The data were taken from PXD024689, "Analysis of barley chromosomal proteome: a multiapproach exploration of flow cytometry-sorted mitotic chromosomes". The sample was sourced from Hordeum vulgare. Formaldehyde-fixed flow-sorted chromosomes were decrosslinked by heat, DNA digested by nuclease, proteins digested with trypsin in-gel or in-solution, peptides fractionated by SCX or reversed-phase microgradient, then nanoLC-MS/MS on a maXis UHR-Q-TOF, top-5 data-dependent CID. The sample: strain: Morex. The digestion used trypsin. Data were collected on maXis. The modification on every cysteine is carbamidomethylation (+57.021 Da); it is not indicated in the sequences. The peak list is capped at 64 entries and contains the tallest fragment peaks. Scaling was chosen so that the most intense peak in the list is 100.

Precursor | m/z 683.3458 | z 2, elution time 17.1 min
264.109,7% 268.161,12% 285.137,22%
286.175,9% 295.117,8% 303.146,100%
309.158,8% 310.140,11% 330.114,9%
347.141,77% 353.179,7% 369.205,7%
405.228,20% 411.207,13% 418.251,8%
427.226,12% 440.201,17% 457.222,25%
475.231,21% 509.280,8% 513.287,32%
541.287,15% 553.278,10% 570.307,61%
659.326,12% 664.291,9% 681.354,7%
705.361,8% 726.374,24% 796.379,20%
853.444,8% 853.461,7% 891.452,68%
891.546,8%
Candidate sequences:
1) MNTKPSHGPIHF (99%)
Modified residues: none; Molecular formula: C61H92N18O16S; Monoisotopic mass: 1364.6659 Da; Matched intensity: 68%; Cleavages seen: 6 of 11; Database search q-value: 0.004; Residues whose order the peaks leave open: M1-T3, P5-S6, P9-I10, H11-F12
Assignments:
- 285.14: y2-H2O
- 303.15: y2
- 330.11: b3-NH3
- 347.14: b3
- 405.23: int. HGPI
- 457.22: b4-H2O
- 475.23: b4
- 513.29: y4
- 570.31: y5
- 659.33: b6
- 796.38: b7
- 891.45: y8